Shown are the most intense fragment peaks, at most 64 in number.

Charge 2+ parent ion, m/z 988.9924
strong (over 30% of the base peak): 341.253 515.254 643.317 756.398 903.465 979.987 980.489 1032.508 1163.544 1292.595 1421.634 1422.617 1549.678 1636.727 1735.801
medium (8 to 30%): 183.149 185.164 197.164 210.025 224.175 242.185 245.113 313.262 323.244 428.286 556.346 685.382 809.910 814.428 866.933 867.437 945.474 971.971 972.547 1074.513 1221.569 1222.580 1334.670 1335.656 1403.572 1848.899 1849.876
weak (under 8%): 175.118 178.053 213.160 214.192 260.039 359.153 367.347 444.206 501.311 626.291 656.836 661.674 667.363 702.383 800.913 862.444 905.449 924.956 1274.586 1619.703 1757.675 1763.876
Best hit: KLVSQEEMEFIQRGGPE, probability 0.99
Calculated mass: 1975.9673 Da | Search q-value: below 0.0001 | Protein match: Alpha-ketoglutarate dehydrogenase component 4 (KGD4, P82909) | Species: Homo sapiens | Neutral mass: 1975.970 Da
Annotated peaks: 185.164 internal-LV-28; 213.160 internal-LV; 214.192 a2; 224.175 b2-18; 242.185 b2; 245.113 y2; 313.262 a3; 323.244 b3-18; 341.253 b3; 359.153 y4; 428.286 b4; 444.206 internal-VSQE; 515.254 y5; 556.346 b5; 626.291 y6-17; 643.317 y6; 685.382 b6; 756.398 y7; 800.913 b13-18^2; 809.910 b13^2; 814.428 b7; 866.933 b15^2; 867.437 b15^2 13C; 903.465 y8; 924.956 y16^2; 945.474 b8; 979.987 prec-18^2; 980.489 prec-17^2; 1032.508 y9; 1074.513 b9; 1163.544 y10; 1221.569 b10; 1222.580 b10 13C; 1274.586 y11-18; 1292.595 y11; 1334.670 b11; 1421.634 y12; 1549.678 y13; 1619.703 y14-17; 1636.727 y14; 1735.801 y15; 1848.899 y16

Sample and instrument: Species in the dataset: Homo sapiens and Mus musculus. Digestion of the proteins employed trypsin. Which instrument? Q Exactive.